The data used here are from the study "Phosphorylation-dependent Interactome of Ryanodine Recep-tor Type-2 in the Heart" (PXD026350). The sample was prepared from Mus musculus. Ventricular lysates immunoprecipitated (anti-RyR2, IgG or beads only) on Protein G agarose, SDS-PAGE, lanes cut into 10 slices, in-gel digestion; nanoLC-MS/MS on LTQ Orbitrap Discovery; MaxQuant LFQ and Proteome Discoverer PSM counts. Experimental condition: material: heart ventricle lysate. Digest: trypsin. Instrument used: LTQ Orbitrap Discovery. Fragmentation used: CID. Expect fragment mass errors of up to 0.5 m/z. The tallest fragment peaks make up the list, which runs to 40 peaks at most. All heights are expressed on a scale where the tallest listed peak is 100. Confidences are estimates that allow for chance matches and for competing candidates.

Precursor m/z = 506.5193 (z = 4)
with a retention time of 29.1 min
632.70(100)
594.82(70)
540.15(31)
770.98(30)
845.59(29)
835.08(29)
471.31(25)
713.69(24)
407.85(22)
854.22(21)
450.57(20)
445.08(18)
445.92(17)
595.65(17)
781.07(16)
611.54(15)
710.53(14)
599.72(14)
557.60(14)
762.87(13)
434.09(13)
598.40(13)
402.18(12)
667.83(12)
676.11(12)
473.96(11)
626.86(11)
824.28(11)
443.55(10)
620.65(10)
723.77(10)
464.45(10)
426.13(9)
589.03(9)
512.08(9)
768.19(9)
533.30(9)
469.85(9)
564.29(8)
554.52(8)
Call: KIIKDGEQH(+57.02)EDLNEVAK
Confidence: doubtful, 30%
Next best: KIIKDGEQHED(+57.02)LNEVAK, doubtful, 15%; KIIKDGEQHE(+57.02)DLNEVAK, doubtful, 10%; KIIKDGE(+57.02)QHEDLNEVAK, doubtful, 5%
The peaks do not settle the modification site.
Observed mass: 2022.048 Da
Ion assignments, assuming the first:
632.70	y16^3
594.82	y15^3
770.98	y13^2
835.08	y14^2
854.22	b14^2
598.40	b5
676.11	b11^2 or y11-H2O^2